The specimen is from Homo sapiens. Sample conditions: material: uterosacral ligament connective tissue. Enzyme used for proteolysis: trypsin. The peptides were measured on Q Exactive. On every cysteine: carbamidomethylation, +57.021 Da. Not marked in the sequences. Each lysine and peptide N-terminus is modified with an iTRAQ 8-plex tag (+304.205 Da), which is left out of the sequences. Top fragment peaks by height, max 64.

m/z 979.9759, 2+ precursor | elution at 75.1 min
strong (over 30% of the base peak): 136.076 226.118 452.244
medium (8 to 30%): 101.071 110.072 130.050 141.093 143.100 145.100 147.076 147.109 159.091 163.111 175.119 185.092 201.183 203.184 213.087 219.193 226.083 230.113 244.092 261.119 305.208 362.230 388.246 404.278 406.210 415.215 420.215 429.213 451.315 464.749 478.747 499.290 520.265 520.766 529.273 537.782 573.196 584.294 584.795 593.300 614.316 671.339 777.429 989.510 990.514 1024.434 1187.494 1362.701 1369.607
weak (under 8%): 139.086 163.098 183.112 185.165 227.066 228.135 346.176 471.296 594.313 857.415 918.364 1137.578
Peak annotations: 101.071 [imm. Q], 130.050 [y_1-NH3], 136.076 [imm. Y], 147.076 [y_1], 244.092 [y_2-NH3], 261.119 [y_2], 452.244 [b_1], 573.196 [int PCAED], 1024.434 [b_6], 1187.494 [b_7], 1369.607 [b_9-H2O]
Assignment: M[Oxidation]PCAEDYLSVVLNQ (more likely than not, 80%) / something else (less likely, 20%)